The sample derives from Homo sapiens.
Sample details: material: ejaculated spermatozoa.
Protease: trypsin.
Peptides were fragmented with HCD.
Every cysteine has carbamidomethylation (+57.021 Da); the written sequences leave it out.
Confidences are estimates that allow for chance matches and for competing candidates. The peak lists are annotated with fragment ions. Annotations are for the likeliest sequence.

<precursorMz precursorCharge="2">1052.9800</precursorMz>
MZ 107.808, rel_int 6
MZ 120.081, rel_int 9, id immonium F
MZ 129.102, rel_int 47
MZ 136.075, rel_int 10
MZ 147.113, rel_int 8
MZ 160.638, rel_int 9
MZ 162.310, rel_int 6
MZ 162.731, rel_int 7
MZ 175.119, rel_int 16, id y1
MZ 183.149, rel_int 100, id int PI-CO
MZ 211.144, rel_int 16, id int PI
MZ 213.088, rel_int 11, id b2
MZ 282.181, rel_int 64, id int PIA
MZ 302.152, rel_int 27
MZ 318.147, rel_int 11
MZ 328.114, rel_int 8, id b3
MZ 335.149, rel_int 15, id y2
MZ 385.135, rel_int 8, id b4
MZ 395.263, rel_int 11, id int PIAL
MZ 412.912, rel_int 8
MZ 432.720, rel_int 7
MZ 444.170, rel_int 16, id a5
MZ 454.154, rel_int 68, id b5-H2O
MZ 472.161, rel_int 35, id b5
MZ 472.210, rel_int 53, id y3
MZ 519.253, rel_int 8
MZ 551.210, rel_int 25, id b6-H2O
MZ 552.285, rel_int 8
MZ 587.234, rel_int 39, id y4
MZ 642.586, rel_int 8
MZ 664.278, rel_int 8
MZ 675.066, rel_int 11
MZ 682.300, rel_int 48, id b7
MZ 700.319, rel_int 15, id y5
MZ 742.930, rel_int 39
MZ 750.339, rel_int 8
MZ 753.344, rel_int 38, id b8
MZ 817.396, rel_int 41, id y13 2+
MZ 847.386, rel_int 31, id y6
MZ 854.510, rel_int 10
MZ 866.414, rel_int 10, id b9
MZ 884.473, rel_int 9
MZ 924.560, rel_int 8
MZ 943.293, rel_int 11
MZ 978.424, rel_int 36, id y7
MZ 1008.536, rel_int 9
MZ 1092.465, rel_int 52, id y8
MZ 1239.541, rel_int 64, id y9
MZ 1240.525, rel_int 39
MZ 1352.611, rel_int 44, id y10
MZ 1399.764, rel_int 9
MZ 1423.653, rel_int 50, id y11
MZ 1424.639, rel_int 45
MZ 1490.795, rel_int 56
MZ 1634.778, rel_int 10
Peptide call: [Gln->pyro-Glu]-QTDGSPIALFNMFIDHCR [0.99]
Mods: cyclisation to pyroglutamate on the N-terminus
Formula: C92H137N25O28S2
Monoisotopic mass: 2103.9506 Da
Share of listed intensity explained: 68%
Bonds covered: 15 of 17
Taxon: Homo sapiens
Observed mass: 2103.945 Da
Order not fixed by the main ion series: Q1-T2, P6-I7